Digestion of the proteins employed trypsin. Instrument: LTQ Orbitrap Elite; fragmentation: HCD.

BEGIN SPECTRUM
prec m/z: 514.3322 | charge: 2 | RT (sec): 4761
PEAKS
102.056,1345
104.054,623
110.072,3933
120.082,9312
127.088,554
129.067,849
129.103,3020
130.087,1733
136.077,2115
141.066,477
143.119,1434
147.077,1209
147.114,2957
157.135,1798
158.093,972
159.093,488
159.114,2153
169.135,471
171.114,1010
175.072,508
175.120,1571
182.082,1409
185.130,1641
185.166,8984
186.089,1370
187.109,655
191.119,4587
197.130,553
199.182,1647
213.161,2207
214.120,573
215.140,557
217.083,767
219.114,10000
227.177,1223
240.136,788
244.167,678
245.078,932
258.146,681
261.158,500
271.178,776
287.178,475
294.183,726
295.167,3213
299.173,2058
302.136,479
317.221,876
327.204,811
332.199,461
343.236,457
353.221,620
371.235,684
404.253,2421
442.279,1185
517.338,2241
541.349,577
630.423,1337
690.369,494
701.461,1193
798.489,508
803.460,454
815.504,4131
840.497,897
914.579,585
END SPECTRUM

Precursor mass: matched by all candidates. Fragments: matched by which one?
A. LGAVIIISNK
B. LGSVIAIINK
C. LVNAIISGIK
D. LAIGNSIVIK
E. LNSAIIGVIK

It is C, LVNAIISGIK.

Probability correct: 0.99
Fragment annotation:
a2	185.166
y8	815.504
y1-H2O	129.103
y1	147.114
y4	404.253
y5	517.338
b2	213.161
int(NAI)	299.173
y1-NH3	130.087
y6	630.423
y7	701.461
y3	317.221
b3	327.204
int(ISG-H2O)	240.136
int(ISG)	258.146
y9	914.579